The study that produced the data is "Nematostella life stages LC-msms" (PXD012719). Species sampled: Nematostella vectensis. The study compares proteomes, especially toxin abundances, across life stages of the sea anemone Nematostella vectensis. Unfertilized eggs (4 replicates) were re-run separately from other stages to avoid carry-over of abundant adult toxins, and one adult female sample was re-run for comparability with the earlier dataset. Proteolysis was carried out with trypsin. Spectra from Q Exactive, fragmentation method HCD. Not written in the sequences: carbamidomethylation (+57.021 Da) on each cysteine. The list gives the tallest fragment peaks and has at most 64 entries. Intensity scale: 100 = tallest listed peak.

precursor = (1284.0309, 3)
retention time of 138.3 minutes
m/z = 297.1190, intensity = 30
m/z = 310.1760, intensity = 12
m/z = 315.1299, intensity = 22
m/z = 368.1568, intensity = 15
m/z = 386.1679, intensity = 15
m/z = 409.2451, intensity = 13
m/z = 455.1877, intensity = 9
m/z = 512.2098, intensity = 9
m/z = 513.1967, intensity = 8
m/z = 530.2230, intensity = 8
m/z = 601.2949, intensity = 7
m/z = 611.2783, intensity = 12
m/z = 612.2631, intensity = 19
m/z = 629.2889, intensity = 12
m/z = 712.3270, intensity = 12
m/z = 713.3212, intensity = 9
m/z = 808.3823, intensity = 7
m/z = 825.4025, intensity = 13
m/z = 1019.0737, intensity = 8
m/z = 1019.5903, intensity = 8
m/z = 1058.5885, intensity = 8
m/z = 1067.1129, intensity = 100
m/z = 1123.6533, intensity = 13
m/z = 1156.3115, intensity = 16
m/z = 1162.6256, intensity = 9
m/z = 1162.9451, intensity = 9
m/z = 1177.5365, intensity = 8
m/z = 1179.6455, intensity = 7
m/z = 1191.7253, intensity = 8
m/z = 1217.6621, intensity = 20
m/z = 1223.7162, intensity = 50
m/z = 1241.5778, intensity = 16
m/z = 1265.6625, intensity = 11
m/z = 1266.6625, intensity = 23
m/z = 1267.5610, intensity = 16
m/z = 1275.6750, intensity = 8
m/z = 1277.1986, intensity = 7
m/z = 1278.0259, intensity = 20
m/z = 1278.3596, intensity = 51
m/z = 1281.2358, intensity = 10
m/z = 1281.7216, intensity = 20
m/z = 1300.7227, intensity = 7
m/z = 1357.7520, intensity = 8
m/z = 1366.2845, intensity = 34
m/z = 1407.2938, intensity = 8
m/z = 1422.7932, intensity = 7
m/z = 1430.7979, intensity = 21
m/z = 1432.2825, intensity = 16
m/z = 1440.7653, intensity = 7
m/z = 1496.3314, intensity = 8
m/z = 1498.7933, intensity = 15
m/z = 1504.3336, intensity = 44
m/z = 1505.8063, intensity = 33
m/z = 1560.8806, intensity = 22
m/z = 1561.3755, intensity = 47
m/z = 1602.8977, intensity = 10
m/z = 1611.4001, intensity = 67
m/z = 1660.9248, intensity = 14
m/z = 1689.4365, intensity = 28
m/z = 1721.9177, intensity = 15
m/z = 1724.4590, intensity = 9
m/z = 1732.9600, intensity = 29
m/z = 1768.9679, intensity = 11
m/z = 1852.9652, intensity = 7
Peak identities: b3-H2O 297.1190 | y2 310.1760 | b3 315.1299 | b4-H2O 368.1568 | b4 386.1679 | y3 409.2451 | b5-H2O 455.1877 | b6-H2O 512.2098 | b6-NH3 513.1967 | b6 530.2230 | a7 601.2949 | b7-H2O 611.2783 | b7-NH3 612.2631 | b7 629.2889 | b8-H2O 712.3270 | b9-H2O 825.4025 | y19++ 1067.1129 | y20++ 1123.6533 | y22++ 1223.7162 | parent-H2O+++ 1278.0259 | parent-NH3+++ 1278.3596 | y23++ 1281.2358 | y25++ 1366.2845 | y26++ 1430.7979 | y27++ 1504.3336 | y28++ 1560.8806 | y28++ isotope 1561.3755 | y29-NH3++ 1602.8977 | y29++ 1611.4001 | y30++ 1660.9248 | y31++ 1689.4365 | y32-NH3++ 1724.4590 | y32++ 1732.9600
Shortlist: {"EANASGVTLFEGLDSILPPSRPSGLPLRLPLQDVYK": "90%"}
Calculated mass: 3849.0676 Da; Precursor mass error: +0.8 ppm; Intensity explained: 68%; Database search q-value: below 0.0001; Order taken from the database: E1-N3, G12-L13, S15-I16, P18-D33, Y35-K36